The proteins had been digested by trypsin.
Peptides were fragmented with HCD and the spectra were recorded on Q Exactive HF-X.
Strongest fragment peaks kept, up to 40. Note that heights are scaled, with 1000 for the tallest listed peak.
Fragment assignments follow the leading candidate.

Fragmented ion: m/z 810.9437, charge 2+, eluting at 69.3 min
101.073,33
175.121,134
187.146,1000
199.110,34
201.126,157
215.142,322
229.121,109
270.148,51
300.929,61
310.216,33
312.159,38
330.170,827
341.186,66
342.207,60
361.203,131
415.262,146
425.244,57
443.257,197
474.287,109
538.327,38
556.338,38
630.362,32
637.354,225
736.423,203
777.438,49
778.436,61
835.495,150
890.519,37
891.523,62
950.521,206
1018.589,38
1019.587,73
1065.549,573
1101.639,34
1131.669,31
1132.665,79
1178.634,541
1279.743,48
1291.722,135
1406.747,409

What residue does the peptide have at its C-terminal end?
R = arginine.

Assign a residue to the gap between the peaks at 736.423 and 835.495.
A gap of 99.072 fits valine (V), residue mass 99.068.

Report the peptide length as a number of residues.
A total of 13 residues.

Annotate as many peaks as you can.
y1 +R (175.121), y2 +W (361.203), y3 +L (474.287), y4 +Y (637.354), y5 +V (736.423), y6 +V (835.495), y7 +D (950.521), y8 +D (1065.549), y9 +L (1178.634), y10 +I (1291.722), y11 +D (1406.747), b2 +TI (215.142), b3 +D (330.170), b4 +I (443.257), b5 +L (556.338), b3-H2O (312.159), b4-H2O (425.244), b5-H2O (538.327), a2 (187.146), a4 (415.262), ID-CO internal (201.126), ID internal (229.121), IDI internal (342.207)

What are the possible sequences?
TIDILDDVVYLWR (confidence 0.99)

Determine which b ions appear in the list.
b2, b3, b4 and b5.